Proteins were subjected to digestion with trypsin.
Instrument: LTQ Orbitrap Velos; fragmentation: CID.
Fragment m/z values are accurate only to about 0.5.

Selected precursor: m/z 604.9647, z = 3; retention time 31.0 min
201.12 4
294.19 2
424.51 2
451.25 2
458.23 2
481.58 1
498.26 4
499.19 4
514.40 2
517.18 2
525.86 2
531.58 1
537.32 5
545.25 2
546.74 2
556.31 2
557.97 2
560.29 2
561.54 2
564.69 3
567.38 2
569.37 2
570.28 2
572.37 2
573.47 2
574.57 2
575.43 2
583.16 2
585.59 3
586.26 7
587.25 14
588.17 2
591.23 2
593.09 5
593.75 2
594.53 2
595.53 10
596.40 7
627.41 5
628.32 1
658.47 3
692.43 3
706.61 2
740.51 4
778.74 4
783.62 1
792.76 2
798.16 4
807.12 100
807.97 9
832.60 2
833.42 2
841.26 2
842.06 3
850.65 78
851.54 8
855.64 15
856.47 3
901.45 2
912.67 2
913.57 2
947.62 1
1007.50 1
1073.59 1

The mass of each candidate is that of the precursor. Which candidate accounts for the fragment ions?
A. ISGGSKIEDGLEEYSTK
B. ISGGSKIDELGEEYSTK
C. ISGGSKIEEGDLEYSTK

The peptide is ISGGSKIEEGDLEYSTK (C). Matched ions (b and y): 12 for A, 12 for B and 19 for C.

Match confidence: 0.99
Fragment assignments:
m/z 498.26: y4+
m/z 627.41: y5+
m/z 740.51: y6+
m/z 855.64: y7+
m/z 912.67: y8+
m/z 778.74: y14++
m/z 807.12: y15++
m/z 850.65: y16++
m/z 201.12: b2+
m/z 537.32: b11++
m/z 658.47: b13++
m/z 798.16: y15-H2O++
m/z 628.32: y5+ isotope
m/z 856.47: y7+ isotope